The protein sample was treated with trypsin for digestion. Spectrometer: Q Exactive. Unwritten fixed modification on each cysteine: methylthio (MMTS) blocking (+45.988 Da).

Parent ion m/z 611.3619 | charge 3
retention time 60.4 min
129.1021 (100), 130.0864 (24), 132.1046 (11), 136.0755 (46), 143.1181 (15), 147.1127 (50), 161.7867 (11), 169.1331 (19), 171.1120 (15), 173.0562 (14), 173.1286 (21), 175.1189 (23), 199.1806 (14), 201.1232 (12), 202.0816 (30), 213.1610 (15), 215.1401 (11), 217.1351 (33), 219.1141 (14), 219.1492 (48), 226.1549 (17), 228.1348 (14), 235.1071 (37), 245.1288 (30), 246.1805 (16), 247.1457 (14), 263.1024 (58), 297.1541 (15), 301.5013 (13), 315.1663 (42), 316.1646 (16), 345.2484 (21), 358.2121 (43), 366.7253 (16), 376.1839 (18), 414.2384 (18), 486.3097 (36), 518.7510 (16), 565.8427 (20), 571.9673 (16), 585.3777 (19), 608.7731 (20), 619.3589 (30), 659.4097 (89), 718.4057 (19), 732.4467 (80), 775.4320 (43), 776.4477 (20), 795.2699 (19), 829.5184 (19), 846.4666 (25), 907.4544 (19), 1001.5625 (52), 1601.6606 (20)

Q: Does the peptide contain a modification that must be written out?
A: No reportable modification.

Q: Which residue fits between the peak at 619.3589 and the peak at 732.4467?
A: The step is 113.0878; leucine or isoleucine (L/I) has residue mass 113.0841 and matches it.

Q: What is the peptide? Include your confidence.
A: FVKPFIVGDGLSNIVVK
Match confidence: 99%

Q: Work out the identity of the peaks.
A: y1-H2O 129.1021 | y1-NH3 130.0864 | y1 147.1127 | y3++ 173.1286 | a2 219.1492 | b4-NH3++ 228.1348 | y2 246.1805 | b2 247.1457 | internal LSN-H2O 297.1541 | internal LSN 315.1663 | y3 345.2484 | b3-NH3 358.2121 | b6++ 366.7253 | internal KPFI 486.3097 | b5 619.3589 | y6 659.4097 | b6 732.4467 | y8 829.5184 | y10 1001.5625